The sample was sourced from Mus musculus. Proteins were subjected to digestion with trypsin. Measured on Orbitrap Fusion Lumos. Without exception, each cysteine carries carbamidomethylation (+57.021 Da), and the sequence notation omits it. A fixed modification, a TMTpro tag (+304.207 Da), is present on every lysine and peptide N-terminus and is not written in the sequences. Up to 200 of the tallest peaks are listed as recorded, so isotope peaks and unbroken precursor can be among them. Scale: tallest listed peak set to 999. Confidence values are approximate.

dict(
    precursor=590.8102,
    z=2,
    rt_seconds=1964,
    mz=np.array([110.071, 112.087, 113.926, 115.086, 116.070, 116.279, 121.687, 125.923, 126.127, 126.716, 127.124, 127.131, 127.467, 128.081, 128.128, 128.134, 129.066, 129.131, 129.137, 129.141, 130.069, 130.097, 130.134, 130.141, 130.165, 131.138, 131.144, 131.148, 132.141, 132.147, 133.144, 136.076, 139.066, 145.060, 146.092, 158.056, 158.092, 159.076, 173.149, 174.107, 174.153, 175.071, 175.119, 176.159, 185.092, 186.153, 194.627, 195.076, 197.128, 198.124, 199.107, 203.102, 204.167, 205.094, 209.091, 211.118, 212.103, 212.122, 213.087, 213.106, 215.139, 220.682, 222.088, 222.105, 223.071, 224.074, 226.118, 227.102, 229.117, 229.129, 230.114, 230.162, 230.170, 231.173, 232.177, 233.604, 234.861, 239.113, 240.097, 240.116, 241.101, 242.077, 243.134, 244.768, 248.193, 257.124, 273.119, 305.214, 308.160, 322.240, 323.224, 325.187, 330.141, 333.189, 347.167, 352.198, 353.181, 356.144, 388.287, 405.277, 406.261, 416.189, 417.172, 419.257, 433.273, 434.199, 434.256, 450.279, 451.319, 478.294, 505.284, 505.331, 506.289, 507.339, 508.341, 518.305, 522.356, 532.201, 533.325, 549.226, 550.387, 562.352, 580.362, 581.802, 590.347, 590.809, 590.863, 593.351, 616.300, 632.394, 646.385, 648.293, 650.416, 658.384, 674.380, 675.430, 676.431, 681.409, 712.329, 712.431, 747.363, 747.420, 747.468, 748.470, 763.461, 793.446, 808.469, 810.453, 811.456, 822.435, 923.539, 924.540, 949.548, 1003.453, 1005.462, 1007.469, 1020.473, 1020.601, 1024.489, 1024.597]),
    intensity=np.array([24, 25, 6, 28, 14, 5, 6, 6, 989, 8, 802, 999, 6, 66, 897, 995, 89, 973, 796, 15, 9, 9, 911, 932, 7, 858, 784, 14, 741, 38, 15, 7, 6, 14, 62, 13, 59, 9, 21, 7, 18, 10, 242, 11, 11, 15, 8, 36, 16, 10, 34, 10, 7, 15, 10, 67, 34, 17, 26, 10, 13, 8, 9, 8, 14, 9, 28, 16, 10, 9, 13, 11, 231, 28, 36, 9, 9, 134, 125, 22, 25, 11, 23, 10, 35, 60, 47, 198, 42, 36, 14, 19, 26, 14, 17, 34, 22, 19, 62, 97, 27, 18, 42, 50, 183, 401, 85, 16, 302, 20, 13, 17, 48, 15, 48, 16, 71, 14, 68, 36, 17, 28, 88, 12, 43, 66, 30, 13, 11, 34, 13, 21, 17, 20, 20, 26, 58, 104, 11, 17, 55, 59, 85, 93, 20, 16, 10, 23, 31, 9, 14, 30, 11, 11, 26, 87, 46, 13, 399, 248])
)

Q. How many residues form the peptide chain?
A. The peptide has 8 residues.

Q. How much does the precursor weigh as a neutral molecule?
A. Take the m/z, subtract 1.00728, multiply what remains by 2, and you get 1179.606 Da.

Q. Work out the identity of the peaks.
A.
112.087 immonium R-NH3
126.127 tag reporter
127.124 tag reporter
127.131 tag reporter
128.128 tag reporter
128.134 tag reporter
129.131 tag reporter
129.137 tag reporter
129.141 tag reporter
130.134 tag reporter
130.141 tag reporter
131.138 tag reporter
131.144 tag reporter
131.148 tag reporter
132.141 tag reporter
132.147 tag reporter
133.144 tag reporter
158.092 y1-NH3
175.119 y1
209.091 y4-NH3 2+
273.119 y2-NH3
305.214 intact tag
330.141 y3-NH3
347.167 y3
406.261 a1
416.189 y4-H2O
417.172 y4-NH3
434.199 y4
434.256 b1
505.331 a2
532.201 y5-NH3
533.325 b2
549.226 y5
581.802 prec-H2O 2+
590.809 prec 2+
632.394 b3
648.293 y6
747.363 y7
747.420 b4

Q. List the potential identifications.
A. EVVDSGDR [99%]

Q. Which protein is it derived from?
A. Rho guanine nucleotide exchange factor 5 (Arhgef5, E9Q7D5), residues 374 to 381.

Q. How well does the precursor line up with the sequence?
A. The calculated m/z equals 590.8101; accordingly, the error equals +0.2 ppm.